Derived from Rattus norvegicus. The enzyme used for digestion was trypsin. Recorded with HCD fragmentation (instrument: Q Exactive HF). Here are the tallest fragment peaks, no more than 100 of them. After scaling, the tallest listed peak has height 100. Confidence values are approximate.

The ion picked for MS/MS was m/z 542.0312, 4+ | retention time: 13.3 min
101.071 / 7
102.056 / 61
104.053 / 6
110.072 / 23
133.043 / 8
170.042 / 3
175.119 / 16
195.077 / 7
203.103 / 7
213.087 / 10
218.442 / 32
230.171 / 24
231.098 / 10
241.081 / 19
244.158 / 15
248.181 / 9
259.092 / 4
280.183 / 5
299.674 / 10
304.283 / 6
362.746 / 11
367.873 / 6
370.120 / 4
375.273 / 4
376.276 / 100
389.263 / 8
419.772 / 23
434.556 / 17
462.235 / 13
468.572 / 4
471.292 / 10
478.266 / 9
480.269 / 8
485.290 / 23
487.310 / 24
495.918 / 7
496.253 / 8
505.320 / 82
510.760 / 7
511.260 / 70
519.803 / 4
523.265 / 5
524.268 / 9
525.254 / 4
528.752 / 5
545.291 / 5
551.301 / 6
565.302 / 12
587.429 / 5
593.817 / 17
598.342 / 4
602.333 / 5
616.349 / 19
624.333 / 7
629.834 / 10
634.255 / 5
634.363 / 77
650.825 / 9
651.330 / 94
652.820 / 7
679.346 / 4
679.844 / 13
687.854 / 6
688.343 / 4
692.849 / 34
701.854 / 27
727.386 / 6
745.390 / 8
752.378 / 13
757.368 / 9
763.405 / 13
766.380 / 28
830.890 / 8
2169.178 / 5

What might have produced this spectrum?
(+229.16)-K(+229.16)HNMC(+57.02)GDTEEEK(+229.16) 99%

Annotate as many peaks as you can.
y1	376.28
y2	505.32
y3	634.36
y4	763.41
b1	587.43
b2^2+	362.75
b3^2+	419.77
b3^3+	280.18
b4^2+	485.29
b5^2+	565.30
b6^2+	593.82
b7^2+	651.33
b7^3+	434.56
b8^2+	701.85
b9^2+	766.38
b10^2+	830.89
y2-H2O	487.31
y2-H2O^2+	244.16
y3-H2O	616.35
y4-H2O	745.39
b8-H2O^2+	692.85
b9-H2O^2+	757.37
internal-TE-CO	203.10
internal-TE-H2O	213.09
internal-TE	231.10
internal-EE-H2O	241.08
internal-EE	259.09
E immonium	102.06
M immonium	104.05
H immonium	110.07
C(cam) immonium	133.04
whole tag	230.17

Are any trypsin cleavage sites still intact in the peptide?
Missed sites: 1, after K1.

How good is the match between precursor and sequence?
The error is +4.4 ppm relative to the theoretical m/z of 542.0288.

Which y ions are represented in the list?
y1, y2, y3 and y4.

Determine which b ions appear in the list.
b1, b2, b3, b4, b5, b6, b7, b8, b9 and b10.